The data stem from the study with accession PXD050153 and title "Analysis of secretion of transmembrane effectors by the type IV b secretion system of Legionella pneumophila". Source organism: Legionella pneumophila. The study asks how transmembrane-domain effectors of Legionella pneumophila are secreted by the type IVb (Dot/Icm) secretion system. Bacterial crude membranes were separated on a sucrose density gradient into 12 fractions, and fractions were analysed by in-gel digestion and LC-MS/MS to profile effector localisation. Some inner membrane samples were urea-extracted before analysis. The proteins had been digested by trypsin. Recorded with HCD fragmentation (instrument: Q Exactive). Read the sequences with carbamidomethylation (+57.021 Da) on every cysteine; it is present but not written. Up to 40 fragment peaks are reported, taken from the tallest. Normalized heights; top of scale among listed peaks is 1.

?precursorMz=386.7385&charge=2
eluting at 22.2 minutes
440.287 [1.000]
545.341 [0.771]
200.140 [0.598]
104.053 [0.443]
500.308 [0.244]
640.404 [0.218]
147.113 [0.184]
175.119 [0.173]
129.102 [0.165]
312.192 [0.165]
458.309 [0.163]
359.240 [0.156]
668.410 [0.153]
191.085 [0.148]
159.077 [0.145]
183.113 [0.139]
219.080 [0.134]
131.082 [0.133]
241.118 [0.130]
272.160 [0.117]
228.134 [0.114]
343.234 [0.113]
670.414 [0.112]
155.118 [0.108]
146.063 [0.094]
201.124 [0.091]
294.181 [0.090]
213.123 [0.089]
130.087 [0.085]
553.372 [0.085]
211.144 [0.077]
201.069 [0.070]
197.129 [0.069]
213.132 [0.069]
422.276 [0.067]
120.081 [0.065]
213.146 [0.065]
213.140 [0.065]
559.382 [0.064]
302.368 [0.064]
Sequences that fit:
  NLSVALR: 95%
Calculated monoisotopic mass: 771.4603 Da
Mass error: +2.8 ppm
Matched intensity: 28%
Measured neutral mass: 771.462 Da
Order not fixed by the main ion series: N1-L2, A5-L6
Interpreted peaks:
440.287 [1.000] ?
545.341 [0.771] y(5)+
200.140 [0.598] a(2)+
104.053 [0.443] ?
500.308 [0.244] ?
640.404 [0.218] ?
147.113 [0.184] ?
175.119 [0.173] y(1)+
129.102 [0.165] ?
312.192 [0.165] ?
458.309 [0.163] y(4)+
359.240 [0.156] y(3)+
668.410 [0.153] ?
191.085 [0.148] ?
159.077 [0.145] ?
183.113 [0.139] ?
219.080 [0.134] ?
131.082 [0.133] ?
241.118 [0.130] ?
272.160 [0.117] ?
228.134 [0.114] b(2)+
343.234 [0.113] ?
670.414 [0.112] ?
155.118 [0.108] ?
146.063 [0.094] ?
201.124 [0.091] ?
294.181 [0.090] ?
213.123 [0.089] ?
130.087 [0.085] ?
553.372 [0.085] ?
211.144 [0.077] ?
201.069 [0.070] ?
197.129 [0.069] ?
213.132 [0.069] ?
422.276 [0.067] ?
120.081 [0.065] ?
213.146 [0.065] ?
213.140 [0.065] ?
559.382 [0.064] ?
302.368 [0.064] ?